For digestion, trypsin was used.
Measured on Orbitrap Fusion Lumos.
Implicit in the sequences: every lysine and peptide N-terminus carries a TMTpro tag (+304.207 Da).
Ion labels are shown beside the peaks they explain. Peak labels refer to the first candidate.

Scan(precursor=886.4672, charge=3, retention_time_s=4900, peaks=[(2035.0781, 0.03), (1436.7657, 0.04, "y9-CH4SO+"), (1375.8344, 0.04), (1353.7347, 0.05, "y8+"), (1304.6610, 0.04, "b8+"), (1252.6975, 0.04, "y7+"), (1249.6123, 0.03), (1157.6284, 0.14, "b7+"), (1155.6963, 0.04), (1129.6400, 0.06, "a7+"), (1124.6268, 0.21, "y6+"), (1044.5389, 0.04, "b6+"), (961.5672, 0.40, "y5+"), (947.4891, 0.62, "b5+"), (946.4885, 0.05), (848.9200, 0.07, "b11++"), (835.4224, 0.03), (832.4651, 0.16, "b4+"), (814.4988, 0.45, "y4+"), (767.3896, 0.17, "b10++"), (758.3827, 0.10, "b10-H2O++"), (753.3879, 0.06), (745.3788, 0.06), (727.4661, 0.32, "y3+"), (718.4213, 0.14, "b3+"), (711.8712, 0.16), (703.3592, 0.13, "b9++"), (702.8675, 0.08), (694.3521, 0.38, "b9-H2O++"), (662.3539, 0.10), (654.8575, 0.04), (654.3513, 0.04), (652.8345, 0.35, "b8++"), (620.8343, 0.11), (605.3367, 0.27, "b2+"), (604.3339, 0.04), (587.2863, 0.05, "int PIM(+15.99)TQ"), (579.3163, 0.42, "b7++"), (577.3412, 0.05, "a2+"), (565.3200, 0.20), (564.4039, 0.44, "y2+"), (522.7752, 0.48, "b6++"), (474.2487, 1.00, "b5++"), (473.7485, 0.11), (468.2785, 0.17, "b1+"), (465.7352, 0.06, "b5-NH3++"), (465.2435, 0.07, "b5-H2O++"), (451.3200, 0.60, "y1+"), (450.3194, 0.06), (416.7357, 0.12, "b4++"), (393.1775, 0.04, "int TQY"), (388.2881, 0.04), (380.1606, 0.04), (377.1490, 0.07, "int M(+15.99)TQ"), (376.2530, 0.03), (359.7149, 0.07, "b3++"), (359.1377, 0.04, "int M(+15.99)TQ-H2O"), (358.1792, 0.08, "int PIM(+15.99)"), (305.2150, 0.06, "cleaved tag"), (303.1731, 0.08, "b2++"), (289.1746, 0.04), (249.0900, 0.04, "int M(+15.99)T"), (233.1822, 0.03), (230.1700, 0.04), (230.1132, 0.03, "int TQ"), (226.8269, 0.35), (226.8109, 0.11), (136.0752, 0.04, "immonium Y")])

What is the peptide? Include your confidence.
YHLNDPIM(+15.99)TQYFSYLK (confidence 99%)

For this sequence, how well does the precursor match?
The theoretical value, m/z 886.4692, yields a relative error of -2.2 ppm.

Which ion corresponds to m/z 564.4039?
The signal at m/z 564.4039 is annotated y2+: the last 2 residues (LK), charge 1+.

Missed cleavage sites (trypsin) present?
No site was missed.